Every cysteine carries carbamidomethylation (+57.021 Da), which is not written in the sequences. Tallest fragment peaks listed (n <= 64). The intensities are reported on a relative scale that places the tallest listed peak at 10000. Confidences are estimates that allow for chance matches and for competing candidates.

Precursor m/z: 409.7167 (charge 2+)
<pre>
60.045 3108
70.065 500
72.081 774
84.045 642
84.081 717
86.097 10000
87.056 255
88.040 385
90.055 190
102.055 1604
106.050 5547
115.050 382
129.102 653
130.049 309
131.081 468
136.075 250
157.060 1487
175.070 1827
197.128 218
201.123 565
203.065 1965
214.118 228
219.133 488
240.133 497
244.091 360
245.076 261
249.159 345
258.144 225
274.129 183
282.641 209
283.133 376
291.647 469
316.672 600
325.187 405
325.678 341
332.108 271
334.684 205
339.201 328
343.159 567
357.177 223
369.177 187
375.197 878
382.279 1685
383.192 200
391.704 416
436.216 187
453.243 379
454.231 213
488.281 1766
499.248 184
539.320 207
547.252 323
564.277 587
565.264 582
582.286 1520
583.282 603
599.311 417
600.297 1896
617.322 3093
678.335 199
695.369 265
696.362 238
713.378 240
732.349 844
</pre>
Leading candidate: EKVNELS (moderate)
Peak annotations: 106.050: y1, 219.133: y2, 258.144: b2, 600.297: b5, 713.378: b6, 88.040: y1-H2O, 201.123: y2-H2O, 240.133: b2-H2O, 339.201: b3-H2O, 453.243: b4-H2O, 454.231: b4-NH3, 582.286: b5-H2O, 291.647: b5-H2O++, 695.369: b6-H2O, 102.055: a1, 214.118: VN internal, 244.091: NE internal, 343.159: VNE internal, 357.177: NEL internal, 60.045: S immonium, 72.081: V immonium, 84.045: E-H2O immonium, 84.081: K-NH3 immonium, 86.097: L/I immonium, 87.056: N immonium

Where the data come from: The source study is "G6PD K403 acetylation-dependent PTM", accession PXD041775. Sample source (organism): Homo sapiens. Experimental condition: strain: HEK293T; material: immunoprecipitated Flag-tagged G6PD (gel band); extract: anti-Flag immunoprecipitation, in-gel tryptic digest. Proteins were subjected to digestion with trypsin. Run on Q Exactive, fragmented with HCD.